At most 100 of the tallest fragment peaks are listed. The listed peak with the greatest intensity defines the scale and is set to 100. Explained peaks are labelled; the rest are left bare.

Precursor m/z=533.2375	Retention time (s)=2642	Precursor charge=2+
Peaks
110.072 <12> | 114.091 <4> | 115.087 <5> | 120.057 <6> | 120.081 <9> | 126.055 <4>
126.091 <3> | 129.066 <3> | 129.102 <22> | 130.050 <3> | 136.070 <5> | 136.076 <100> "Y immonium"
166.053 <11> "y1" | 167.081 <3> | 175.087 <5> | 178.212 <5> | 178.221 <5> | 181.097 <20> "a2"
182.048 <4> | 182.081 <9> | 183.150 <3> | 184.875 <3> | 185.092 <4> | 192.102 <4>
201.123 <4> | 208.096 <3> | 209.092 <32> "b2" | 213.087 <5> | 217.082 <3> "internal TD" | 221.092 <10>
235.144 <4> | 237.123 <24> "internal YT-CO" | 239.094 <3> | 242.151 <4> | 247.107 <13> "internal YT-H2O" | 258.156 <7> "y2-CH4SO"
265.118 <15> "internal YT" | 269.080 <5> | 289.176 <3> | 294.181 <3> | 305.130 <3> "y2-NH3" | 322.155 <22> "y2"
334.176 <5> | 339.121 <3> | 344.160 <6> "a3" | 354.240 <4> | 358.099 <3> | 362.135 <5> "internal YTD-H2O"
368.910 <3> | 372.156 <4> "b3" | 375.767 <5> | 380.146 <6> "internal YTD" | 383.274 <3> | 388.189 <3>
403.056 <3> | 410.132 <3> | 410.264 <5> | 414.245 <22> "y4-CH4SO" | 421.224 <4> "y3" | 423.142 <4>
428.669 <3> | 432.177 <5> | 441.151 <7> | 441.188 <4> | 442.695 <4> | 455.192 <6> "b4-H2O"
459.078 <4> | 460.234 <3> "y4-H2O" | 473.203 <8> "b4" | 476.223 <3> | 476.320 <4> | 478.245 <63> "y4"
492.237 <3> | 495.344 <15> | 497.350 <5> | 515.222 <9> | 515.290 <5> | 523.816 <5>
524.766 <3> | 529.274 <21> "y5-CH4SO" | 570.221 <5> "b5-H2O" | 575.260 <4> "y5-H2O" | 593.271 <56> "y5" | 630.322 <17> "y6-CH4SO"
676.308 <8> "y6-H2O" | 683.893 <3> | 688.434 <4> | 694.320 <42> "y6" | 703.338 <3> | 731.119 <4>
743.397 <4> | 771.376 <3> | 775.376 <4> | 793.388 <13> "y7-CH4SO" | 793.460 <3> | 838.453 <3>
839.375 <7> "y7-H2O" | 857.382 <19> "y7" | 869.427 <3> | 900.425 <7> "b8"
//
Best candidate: [Gln->pyro-Glu]-QPYTDGVRM[Oxidation]
Estimated probability: 0.99
Runners-up: none found
Modified residues: cyclisation to pyroglutamate on the N-terminus and oxidation on M9
Elemental formula: C45H68N12O16S
Precursor mass error: +0.7 ppm
Share of listed intensity explained: 64%
Bond coverage: 7 of 8
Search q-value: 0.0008
Protein: Junction plakoglobin (JUP, P14923)
Species: Homo sapiens
Measured neutral mass: 1064.460 Da

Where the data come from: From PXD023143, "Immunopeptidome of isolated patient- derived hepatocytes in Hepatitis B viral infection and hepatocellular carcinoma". The sample was sourced from Homo sapiens. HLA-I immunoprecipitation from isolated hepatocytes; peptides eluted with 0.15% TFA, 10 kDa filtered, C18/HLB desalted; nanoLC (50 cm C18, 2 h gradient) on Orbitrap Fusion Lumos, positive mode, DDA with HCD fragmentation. Digestion: none; peptides measured without protease treatment. For these measurements the instrument was Orbitrap Fusion Lumos and fragmentation was done by HCD.